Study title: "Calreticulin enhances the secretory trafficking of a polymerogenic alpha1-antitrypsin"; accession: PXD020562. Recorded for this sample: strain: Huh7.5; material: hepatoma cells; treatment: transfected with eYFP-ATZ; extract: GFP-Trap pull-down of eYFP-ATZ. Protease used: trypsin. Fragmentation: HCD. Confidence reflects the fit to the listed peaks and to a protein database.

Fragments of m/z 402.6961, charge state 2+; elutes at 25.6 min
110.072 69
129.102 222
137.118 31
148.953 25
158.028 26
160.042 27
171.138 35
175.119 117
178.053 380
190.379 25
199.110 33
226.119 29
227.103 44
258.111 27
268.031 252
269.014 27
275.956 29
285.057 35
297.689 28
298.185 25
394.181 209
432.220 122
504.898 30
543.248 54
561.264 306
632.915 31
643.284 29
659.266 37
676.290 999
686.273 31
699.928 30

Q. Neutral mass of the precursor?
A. The m/z less the proton mass (1.00728), all multiplied by 2, is 803.378 Da.

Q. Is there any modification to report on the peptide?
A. No modification to report.

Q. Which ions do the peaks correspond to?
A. {"175.119": "y1 +R", "432.220": "y4 +AGE", "561.264": "y5 +E", "676.290": "y6 +D", "543.248": "y5-H2O", "659.266": "y6-NH3", "226.119": "b2-H2O", "227.103": "b2-NH3", "394.181": "precursor-NH3(2+)", "258.111": "internal EAG"}

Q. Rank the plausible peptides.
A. KDEAGER - firm

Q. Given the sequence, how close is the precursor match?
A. Since the calculated m/z is 402.6959, the error works out to +0.4 ppm.